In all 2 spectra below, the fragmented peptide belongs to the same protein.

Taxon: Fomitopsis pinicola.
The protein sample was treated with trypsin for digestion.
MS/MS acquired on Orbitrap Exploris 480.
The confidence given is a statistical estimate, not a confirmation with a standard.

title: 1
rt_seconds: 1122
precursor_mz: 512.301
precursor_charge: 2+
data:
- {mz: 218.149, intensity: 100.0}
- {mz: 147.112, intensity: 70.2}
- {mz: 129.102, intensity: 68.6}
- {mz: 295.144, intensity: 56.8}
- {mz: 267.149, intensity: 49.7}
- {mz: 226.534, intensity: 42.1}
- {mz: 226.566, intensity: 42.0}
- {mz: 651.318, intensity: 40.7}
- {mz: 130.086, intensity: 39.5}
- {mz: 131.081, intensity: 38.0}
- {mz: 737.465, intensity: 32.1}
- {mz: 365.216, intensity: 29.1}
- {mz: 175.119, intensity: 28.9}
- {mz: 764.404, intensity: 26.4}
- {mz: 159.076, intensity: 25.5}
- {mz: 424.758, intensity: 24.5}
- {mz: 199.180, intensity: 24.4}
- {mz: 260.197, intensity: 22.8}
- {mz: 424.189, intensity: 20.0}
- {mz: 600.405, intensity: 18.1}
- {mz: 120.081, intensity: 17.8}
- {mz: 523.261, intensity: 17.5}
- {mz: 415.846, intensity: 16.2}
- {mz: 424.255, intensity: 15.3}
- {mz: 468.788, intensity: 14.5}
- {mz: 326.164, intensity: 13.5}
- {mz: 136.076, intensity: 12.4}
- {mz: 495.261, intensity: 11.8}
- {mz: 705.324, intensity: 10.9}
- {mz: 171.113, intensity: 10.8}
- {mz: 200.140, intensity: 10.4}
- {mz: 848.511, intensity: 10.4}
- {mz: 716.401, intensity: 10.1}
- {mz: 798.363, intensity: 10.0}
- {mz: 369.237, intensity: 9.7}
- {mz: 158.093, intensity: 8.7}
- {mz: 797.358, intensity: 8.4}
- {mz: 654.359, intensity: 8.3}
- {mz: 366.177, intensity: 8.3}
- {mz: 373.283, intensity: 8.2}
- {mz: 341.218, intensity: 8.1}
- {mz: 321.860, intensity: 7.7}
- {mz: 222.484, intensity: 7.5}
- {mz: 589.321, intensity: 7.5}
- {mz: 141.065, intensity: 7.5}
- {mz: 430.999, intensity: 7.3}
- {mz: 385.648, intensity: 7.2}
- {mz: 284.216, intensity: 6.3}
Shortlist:
1) SAQHVQLLK (near certain)
What each peak is: 129.102 [y1-H2O], 130.086 [y1-NH3], 131.081 [a2], 141.065 [b2-H2O], 147.112 [y1], 159.076 [b2], 260.197 [y2], 326.164 [b6 2+], 341.218 [internal-VQL], 369.237 [y6 2+], 373.283 [y3], 424.189 [b4], 424.758 [y7-NH3 2+], 468.788 [y8 2+], 523.261 [b5], 600.405 [y5], 651.318 [b6], 737.465 [y6], 764.404 [b7]

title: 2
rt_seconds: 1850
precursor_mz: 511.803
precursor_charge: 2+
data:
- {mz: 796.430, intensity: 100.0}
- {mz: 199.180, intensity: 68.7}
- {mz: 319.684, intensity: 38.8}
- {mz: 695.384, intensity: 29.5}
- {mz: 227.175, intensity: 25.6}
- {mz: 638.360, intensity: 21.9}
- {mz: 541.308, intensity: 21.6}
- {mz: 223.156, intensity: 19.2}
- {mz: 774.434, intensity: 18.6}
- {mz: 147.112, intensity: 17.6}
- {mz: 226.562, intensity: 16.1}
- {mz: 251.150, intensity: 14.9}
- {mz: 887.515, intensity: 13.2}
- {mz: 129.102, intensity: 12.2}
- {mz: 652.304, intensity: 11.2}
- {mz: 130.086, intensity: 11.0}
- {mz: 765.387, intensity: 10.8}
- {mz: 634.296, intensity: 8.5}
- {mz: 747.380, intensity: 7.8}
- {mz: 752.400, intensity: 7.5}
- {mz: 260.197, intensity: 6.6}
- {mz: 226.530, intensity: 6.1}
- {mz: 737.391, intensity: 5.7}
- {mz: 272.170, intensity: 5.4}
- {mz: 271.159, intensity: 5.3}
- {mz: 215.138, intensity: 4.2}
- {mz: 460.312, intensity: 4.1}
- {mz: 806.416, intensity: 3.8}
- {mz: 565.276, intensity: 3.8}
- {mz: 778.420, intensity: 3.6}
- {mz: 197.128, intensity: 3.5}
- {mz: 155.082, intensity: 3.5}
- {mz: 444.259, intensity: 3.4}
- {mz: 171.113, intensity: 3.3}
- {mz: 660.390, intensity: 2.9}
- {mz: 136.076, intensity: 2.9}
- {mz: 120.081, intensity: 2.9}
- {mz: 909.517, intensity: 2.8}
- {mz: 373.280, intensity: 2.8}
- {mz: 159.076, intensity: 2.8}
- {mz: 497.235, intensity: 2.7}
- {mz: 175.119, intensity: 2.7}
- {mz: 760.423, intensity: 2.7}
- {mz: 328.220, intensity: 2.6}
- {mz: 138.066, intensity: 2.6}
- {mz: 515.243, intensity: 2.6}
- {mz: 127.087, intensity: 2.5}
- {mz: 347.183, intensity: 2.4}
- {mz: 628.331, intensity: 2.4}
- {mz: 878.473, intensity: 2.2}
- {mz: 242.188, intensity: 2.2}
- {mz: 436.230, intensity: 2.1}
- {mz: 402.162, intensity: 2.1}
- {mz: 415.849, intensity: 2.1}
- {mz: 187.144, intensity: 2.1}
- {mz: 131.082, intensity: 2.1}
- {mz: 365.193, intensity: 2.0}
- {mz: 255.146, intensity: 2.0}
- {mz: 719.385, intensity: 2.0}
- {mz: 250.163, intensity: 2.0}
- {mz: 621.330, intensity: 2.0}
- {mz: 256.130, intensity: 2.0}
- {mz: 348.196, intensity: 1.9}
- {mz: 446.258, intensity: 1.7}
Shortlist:
1) LITGPPATPR (near certain)
What each peak is: 127.087 [internal-GP-CO], 131.082 [internal-TG-CO], 155.082 [internal-GP], 159.076 [internal-TG], 175.119 [y1], 187.144 [internal-IT-CO], 197.128 [internal-IT-H2O], 199.180 [a2], 215.138 [internal-IT], 227.175 [b2], 255.146 [y2-NH3], 256.130 [internal-TGP], 271.159 [y5 2+], 272.170 [y2], 319.684 [y6 2+], 328.220 [b3], 348.196 [y7 2+], 444.259 [y4], 446.258 [y9-H2O 2+], 541.308 [y5], 621.330 [y6-NH3], 638.360 [y6], 695.384 [y7], 778.420 [y8-H2O], 796.430 [y8], 909.517 [y9]
Looks chimeric with: HLNAESLLK, 2+, precursor 512.79. Ions: 147.112 [y1], 251.150 [b2], 260.197 [y2], 365.193 [b3], 373.280 [y3], 436.230 [b4], 460.312 [y4], 565.276 [b5], 652.304 [b6], 660.390 [y6], 765.387 [b7], 774.434 [y7], 878.473 [b8], 887.515 [y8]

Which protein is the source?
AMP-dependent synthetase/ligase domain-containing protein (FOMPIDRAFT_1023925, S8FPD4, Fomitopsis schrenkii).

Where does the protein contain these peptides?
SAQHVQLLK (213-221), LITGPPATPR (324-333).

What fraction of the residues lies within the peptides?
In residues: 19 of 581, or 3%.